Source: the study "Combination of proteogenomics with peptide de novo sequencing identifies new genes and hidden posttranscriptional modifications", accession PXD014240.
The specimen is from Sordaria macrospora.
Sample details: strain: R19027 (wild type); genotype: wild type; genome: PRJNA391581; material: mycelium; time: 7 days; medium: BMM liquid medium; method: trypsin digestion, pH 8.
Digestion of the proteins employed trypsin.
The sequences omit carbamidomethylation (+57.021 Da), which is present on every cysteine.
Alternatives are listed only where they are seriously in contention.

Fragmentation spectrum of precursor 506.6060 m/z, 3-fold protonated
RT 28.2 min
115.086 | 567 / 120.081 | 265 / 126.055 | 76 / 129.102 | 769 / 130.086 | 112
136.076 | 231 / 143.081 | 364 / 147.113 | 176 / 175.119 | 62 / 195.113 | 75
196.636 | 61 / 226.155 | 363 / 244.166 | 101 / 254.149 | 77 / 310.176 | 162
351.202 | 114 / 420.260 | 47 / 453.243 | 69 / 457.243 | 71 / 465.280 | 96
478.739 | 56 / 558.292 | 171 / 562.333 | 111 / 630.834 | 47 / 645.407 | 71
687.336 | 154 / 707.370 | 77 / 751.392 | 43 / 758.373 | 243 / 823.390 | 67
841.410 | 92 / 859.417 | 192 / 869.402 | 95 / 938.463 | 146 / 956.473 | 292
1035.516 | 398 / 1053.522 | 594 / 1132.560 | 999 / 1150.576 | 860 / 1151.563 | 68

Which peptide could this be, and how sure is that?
{"AAPKPPPTAETFYK": "99%"}

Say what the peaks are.
147.113 y1; 310.176 y2; 457.243 y3; 558.292 y4; 687.336 y5; 758.373 y6; 859.417 y7; 956.473 y8; 478.739 y8(2+); 1053.522 y9; 1150.576 y10; 143.081 b2; 465.280 b5; 562.333 b6; 129.102 y1-18; 130.086 y1-17; 841.410 y7-18; 938.463 y8-18; 1035.516 y9-18; 1132.560 y10-18; 630.834 y11-18(2+); 351.202 b4-17; 115.086 a2; 195.113 int(PP); 226.155 int(PK); 420.260 int(PKPP); 120.081 Imm-F; 136.076 Imm-Y